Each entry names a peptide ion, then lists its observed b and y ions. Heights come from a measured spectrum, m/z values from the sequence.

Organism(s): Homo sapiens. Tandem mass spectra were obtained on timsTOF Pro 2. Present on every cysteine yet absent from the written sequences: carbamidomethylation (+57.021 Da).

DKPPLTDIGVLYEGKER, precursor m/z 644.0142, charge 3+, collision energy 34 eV
391.1956 100 y6 2+
432.2565 10 y3
438.2347 46 b4
447.7376 41 y7 2+
469.2531 30 b9 2+
489.2780 25 y4
497.2718 91 y8 2+
525.7825 38 y9 2+
582.3246 44 y10 2+
618.3206 49 y5
690.3619 23 y12 2+
767.3934 83 b7
781.3839 46 y6
795.4303 60 y14 2+
843.9567 44 y15 2+
878.4618 24 b16 2+
894.4680 54 y7
937.4989 21 b9
1036.5674 30 b10
1050.5579 44 y9
1312.7147 14 b12
1492.8005 21 y13

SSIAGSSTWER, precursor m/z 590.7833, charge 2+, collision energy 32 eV
288.1554 30 b3
304.1616 5 y2
359.1925 26 b4
490.2408 15 y3
591.2885 23 y4
678.3206 28 y5
765.3526 30 y6
822.3741 79 y7
877.4050 7 b9
893.4112 100 y8
1006.4952 22 y9

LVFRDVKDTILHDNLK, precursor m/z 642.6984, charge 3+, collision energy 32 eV
370.2085 63 y6 2+
477.2744 27 y8 2+
537.8007 100 b9 2+
626.3256 48 y5
631.3562 92 b5
730.4246 19 b6
739.4097 81 y6
776.9277 54 b13 2+
858.5196 100 b7
1068.5684 46 y9

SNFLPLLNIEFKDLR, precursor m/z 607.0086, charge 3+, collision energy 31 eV
288.2030 13 y2
349.1506 78 b3
462.2347 39 b4
517.7851 59 y8 2+
531.3250 12 y4
574.3271 28 y9 2+
630.8691 53 y10 2+
678.3933 53 y5
679.3956 100 y11 2+
735.9376 53 y12 2+
807.4359 49 y6
920.5200 13 y7
1034.5629 86 y8
1147.6470 33 y9

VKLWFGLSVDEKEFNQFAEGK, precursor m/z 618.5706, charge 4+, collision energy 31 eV
228.1707 16 b2
333.1768 16 y3
341.2547 100 b3
404.2140 33 y4
466.2737 48 b8 2+
527.3340 20 b4
551.2824 38 y5
599.2986 81 y10 2+
663.8199 89 y11 2+
679.3409 39 y6
721.3333 20 y12 2+
731.4239 75 b6
770.8676 62 y13 2+
793.3839 72 y7
814.3835 17 y14 2+
844.5080 16 b7
940.4523 45 y8
1069.4949 17 y9
1441.6594 55 y12

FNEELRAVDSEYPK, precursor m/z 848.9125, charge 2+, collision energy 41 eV
244.1656 84 y2
407.2289 84 y3
520.2038 34 b4
536.2715 33 y4
623.3035 100 y5
738.3304 16 y6
789.3890 31 b6
959.4945 56 b8
1074.5215 56 b9
1161.5535 14 b10
1290.5961 36 b11
1435.7063 41 y12
1453.6594 80 b12
1549.7493 60 y13

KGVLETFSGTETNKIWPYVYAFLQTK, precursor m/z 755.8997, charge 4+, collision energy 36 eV
248.1605 31 y2
376.2191 33 y3
398.2762 40 b4
435.7396 72 y7 2+
460.2478 15 b9 2+
485.2738 8 y8 2+
489.3031 9 y4
510.7717 25 b10 2+
527.3188 41 b5
566.8055 46 y9 2+
575.2930 9 b11 2+
615.3319 29 y10 2+
628.3665 17 b6
636.3715 100 y5
707.4086 83 y6
746.8857 45 b14 2+
775.4349 30 b7
803.4278 20 b15 2+
862.4669 17 b8
870.4720 28 y7
896.4674 39 b16 2+
919.4883 39 b9
969.5404 16 y8
1001.0276 33 y16 2+
1020.5360 17 b10
1026.5255 68 b18 2+
1076.0597 42 b19 2+
1123.5782 19 y19 2+
1149.5786 30 b11
1229.6565 10 y10
1250.6263 14 b12
1364.6692 7 b13
1492.7642 9 b14

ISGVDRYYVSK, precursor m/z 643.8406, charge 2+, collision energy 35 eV
333.2133 75 y3
659.3399 26 y5
791.4046 65 b7
815.4410 58 y6
930.4680 43 y7
954.4680 30 b8
1053.5364 81 b9
1086.5579 100 y9
1140.5684 38 b10
1173.5898 63 y10

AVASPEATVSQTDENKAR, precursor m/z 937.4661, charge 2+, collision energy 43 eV
555.2773 47 b6
617.3365 98 y5
826.4305 56 b9
1048.5018 49 y9
1319.6550 100 y12
1545.7504 98 y14